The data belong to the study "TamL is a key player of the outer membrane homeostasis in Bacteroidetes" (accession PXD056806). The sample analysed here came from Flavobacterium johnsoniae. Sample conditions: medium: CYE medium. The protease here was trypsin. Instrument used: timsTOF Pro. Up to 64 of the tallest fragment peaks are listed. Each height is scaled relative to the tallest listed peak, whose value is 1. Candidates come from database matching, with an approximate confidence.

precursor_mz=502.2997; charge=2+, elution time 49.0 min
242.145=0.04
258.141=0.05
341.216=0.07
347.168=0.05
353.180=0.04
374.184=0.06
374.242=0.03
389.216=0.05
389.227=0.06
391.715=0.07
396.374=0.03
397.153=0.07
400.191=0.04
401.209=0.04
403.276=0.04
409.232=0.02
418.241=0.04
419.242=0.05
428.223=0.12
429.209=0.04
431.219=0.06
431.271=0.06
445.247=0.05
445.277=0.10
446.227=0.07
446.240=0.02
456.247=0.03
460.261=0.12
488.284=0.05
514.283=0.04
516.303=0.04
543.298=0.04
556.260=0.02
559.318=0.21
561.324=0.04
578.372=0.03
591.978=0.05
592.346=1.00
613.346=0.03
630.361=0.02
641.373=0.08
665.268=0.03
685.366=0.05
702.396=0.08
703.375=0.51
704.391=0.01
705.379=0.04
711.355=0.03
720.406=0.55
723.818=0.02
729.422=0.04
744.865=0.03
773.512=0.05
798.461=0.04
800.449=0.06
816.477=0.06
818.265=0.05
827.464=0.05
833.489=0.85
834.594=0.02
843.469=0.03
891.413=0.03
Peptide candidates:
- AVIQFAVQK, probability 0.99
Mods: none; Elemental formula: C47H78N12O12; Theoretical neutral mass: 1002.5862 Da; Share of listed intensity explained: 61%; Cleavages seen: 6 of 8; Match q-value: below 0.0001; Taxon: Flavobacterium johnsoniae
Fragment matches:
| m/z | ion |
|---|---|
| 258.14 | y2-NH3 |
| 341.22 | int. VIQ |
| 374.24 | y3 |
| 389.22 | int. IQF |
| 445.28 | y4 |
| 446.24 | int. QFAV |
| 488.28 | int. VIQF |
| 559.32 | b5 |
| 592.35 | y5 |
| 630.36 | b6 |
| 703.38 | y6-NH3 |
| 720.41 | y6 |
| 729.42 | b7 |
| 833.49 | y7 |